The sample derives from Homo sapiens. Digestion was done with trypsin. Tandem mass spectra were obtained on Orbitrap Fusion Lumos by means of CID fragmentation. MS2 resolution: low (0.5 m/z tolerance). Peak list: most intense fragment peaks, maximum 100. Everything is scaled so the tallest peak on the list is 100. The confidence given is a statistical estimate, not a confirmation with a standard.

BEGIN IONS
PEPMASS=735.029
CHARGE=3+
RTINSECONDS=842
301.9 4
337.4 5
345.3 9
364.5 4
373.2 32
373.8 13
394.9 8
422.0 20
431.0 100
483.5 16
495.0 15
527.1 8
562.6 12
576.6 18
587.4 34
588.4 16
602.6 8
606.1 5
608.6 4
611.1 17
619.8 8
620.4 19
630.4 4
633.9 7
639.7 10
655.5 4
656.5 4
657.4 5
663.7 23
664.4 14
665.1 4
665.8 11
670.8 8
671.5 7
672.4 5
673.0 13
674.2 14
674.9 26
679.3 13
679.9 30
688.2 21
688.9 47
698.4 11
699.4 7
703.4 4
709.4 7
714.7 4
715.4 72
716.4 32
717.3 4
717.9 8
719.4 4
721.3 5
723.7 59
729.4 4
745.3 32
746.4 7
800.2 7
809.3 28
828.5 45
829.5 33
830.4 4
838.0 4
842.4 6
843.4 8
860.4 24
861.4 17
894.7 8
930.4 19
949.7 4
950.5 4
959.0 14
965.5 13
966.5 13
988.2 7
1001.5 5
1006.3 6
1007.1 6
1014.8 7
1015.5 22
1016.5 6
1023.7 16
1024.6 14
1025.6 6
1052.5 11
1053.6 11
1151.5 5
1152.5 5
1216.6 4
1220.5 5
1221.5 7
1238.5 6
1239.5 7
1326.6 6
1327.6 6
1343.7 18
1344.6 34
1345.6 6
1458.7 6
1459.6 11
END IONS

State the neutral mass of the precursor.
2202.065 Da; that is (m/z − 1.00728) times 3.

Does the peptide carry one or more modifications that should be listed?
Yes. To be listed: a TMT 6/10/11-plex tag on the N-terminus.

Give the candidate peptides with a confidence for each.
(tmt)-DREDDQYSHLQGNQLR
Reliability: very high

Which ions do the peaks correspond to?
345.3 -> b1, 373.2 -> b4^2, 431.0 -> b5^2, 483.5 -> y8^2, 495.0 -> b6^2, 527.1 -> y9^2, 576.6 -> b7^2, 587.4 -> y5, 588.4 -> y5 13C, 619.8 -> b8^2, 630.4 -> b3, 688.2 -> b9^2, 698.4 -> y6-NH3, 715.4 -> y6, 716.4 -> y6 13C, 745.3 -> b4 or b10^2, 809.3 -> b11^2, 828.5 -> y7, 842.4 -> b5-H2O, 860.4 -> b5, 861.4 -> b5 13C, 930.4 -> y15^2, 965.5 -> y8, 1052.5 -> y9, 1151.5 -> b7, 1238.5 -> b8, 1343.7 -> y11, 1458.7 -> y12

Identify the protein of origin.
T-cell surface glycoprotein CD3 gamma chain (CD3G, P09693), residues 165 to 180.

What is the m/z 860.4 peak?
mz=860.4; ion=b5; description=the first 5 residues (DREDD), charge 1+

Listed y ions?
y5, y6, y7, y8, y9, y11, y12 and y15.

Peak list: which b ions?
b1, b3, b4, b5, b6, b7, b8, b9 and b11.